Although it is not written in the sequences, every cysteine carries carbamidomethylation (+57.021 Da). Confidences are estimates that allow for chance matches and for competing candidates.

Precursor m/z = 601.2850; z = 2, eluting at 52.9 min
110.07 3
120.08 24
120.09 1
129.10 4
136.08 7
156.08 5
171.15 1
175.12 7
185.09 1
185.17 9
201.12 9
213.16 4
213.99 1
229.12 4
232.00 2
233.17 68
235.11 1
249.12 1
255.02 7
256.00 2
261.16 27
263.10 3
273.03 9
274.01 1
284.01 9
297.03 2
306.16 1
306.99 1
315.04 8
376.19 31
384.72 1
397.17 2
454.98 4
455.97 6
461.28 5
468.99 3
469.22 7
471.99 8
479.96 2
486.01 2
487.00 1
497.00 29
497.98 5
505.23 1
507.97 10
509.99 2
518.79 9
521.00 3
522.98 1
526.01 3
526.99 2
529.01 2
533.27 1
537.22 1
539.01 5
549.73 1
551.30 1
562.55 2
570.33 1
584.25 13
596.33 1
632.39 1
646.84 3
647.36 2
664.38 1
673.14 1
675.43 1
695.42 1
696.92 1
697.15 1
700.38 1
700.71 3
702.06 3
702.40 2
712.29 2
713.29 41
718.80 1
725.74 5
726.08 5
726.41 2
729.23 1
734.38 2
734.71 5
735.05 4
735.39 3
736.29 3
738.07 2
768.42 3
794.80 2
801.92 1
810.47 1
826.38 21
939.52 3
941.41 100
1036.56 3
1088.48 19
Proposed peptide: LFDIEDYMR (prob. 0.99)
Calculated mass: 1200.5485 Da; Intensity explained: 60%; Observed mass: 1200.555 Da; Order not shown by the fragments: none
Explained peaks: 941.41 (y7), 233.17 (a2), 713.29 (y5), 376.19 (b3), 261.16 (b2), 120.08 (imm(F)), 826.38 (y6), 1088.48 (y8), 584.25 (y4), 201.12 (int DI-CO), 175.12 (y1), 469.22 (y3), 136.08 (imm(Y)), 229.12 (int DI), 263.10 (int FD), 505.23 (int FDIE), 235.11 (int FD-CO), 306.16 (y2)

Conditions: The analysed material came from Homo sapiens. Method used for fragmentation: HCD.